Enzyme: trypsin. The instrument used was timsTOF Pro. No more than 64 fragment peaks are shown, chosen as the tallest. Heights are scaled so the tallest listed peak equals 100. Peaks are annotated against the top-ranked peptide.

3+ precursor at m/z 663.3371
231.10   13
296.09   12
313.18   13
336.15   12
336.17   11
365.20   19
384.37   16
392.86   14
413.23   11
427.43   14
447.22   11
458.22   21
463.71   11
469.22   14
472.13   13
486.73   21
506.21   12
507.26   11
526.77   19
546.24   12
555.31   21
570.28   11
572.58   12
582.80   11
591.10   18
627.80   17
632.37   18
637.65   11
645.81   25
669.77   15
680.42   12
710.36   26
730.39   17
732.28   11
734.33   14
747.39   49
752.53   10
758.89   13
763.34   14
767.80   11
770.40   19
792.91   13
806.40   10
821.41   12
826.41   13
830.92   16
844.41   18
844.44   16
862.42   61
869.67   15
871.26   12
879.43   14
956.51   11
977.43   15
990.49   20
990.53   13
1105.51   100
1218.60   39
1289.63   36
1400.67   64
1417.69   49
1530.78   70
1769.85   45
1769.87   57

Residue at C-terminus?
K = lysine.

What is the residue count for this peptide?
Residue count: 17.

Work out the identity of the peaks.
632.37 = y5, 747.39 = y6 +D, 862.42 = y7 +D, 990.49 = y8 +Q, 1105.51 = y9 +D, 1218.60 = y10 +L, 1289.63 = y11 +A, 1417.69 = y12 +Q, 1530.78 = y13 +I, 458.22 = b4, 770.40 = b7 +IQA, 365.20 = y6-H2O(2+), 844.41 = y7-H2O, 1400.67 = y12-NH3, 821.41 = y14-H2O(2+), 1769.87 = y15-H2O, 313.18 = internal-IQA

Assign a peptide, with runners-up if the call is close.
1. SLQEIQALDQDDESLRK (99%)